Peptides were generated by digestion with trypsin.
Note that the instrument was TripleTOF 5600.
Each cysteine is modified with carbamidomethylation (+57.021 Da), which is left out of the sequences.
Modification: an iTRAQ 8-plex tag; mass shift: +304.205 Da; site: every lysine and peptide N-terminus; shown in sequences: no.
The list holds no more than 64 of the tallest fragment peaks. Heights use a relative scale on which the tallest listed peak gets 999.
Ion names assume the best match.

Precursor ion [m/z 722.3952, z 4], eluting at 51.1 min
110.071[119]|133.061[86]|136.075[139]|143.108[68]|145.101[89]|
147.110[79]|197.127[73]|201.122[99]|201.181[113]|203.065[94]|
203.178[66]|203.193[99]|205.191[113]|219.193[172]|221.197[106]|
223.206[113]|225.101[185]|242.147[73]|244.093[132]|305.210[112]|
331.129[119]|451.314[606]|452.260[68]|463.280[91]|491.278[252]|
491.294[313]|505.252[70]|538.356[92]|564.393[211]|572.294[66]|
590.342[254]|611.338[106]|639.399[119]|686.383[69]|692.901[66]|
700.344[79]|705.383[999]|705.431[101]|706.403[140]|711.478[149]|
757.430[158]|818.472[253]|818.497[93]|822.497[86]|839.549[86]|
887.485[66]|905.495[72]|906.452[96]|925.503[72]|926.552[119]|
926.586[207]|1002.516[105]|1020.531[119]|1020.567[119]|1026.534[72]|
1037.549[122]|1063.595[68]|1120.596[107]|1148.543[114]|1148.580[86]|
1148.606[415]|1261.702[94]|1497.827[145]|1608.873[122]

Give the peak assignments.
{"imm(H)": 110.071, "imm(Y)": 136.075, "internal IS": 201.122, "internal SD": 203.065, "internal QL": 242.147, "internal DQ": 244.093, "intact tag": 305.210, "y1": 451.314, "b1": 491.294, "y2": 564.393, "y8(2+)": 611.338, "b3": 705.383, "y3": 711.478, "b4": 818.472, "y4-NH3": 822.497, "b5-H2O": 887.485, "b5": 905.495, "y13-NH3(2+)": 925.503, "y5": 926.552, "b6-H2O": 1002.516, "b6": 1020.531, "y15-NH3(2+)": 1026.534, "y6": 1063.595, "b7": 1148.580, "y10": 1497.827, "y11-NH3": 1608.873}

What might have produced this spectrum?
WVDISDQLQLYASHSQFIK, high